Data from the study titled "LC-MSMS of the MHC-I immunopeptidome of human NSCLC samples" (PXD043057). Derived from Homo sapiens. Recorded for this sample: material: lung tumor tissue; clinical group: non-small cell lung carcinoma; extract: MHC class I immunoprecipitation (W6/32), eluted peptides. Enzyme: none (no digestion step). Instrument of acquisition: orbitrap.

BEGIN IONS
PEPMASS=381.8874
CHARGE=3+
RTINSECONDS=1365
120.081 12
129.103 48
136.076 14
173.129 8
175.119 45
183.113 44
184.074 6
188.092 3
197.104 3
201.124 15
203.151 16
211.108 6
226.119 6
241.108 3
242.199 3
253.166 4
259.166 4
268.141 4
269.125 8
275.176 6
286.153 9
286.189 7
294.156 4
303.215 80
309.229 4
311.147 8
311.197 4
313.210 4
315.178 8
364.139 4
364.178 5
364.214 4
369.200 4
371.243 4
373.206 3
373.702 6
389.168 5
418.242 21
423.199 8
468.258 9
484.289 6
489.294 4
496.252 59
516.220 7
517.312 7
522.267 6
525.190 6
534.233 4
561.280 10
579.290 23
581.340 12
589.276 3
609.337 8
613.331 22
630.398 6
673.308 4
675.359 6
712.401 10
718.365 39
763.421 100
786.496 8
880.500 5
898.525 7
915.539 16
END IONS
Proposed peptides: {"EVERIVDKR": 0.99}
Modified residues: none
Calculated mass: 1142.6408 Da
Precursor mass error: -0.3 ppm
Taxon: Homo sapiens
Order taken from the database: E1-V2
Peaks accounted for: {"y1": 175.119, "a2": 201.124, "b2-H2O": 211.108, "y2-NH3": 286.189, "y2": 303.215, "y3": 418.242, "int(RIVD)": 484.289, "b4-H2O": 496.252, "y4": 517.312, "b5-H2O": 609.337, "y5": 630.398, "y6": 786.496, "y7": 915.539}